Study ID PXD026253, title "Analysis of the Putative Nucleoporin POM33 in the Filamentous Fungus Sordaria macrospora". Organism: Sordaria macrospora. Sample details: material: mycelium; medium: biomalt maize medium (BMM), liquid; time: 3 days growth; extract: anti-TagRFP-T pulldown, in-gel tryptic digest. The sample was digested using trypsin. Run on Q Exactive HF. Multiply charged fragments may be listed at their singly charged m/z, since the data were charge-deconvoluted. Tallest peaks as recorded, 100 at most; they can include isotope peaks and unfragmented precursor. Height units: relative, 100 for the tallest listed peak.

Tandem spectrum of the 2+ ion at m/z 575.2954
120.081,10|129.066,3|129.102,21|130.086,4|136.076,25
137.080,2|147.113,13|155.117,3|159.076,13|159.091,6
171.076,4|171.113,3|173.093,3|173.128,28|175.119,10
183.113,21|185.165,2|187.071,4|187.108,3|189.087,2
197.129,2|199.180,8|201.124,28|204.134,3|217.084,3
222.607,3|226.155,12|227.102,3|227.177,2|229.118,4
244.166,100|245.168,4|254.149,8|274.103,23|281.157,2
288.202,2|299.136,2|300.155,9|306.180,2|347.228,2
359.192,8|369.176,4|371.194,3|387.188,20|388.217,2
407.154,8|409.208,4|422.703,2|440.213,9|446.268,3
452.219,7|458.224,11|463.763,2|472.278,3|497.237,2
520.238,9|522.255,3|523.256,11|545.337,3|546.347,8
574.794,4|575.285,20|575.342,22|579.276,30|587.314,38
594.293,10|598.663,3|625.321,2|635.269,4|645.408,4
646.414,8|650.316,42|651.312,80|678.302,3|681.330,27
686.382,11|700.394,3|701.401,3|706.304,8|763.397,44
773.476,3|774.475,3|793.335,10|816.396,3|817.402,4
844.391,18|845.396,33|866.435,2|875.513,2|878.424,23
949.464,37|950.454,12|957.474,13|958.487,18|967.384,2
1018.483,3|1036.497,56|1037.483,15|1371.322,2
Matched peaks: y1 at 147.113, y2 at 244.166, y3 at 359.192, y4 at 522.255, y5 at 579.276, y6 at 650.316, y7 at 763.397, y8 at 878.424, y9 at 949.464, y10 at 1036.497, b2 at 201.124, b4 at 387.188, y1-H2O at 129.102, y1-NH3 at 130.086, y2-H2O at 226.155, y10-H2O at 1018.483, b2-H2O at 183.113, b3-H2O at 254.149, b4-H2O at 369.176, a2 at 173.128, internal AG at 129.066, internal SA at 159.076, internal AD at 187.071, internal DL at 229.118, internal SAD at 274.103, internal ADL at 300.155, internal ADLA at 371.194, internal AGYD at 407.154, immonium Y at 136.076, immonium Y 13C at 137.080, y2 13C at 245.168
Top hit: ISADLAGYDPK (0.99)
Mods: none
Residues the ladder does not order: none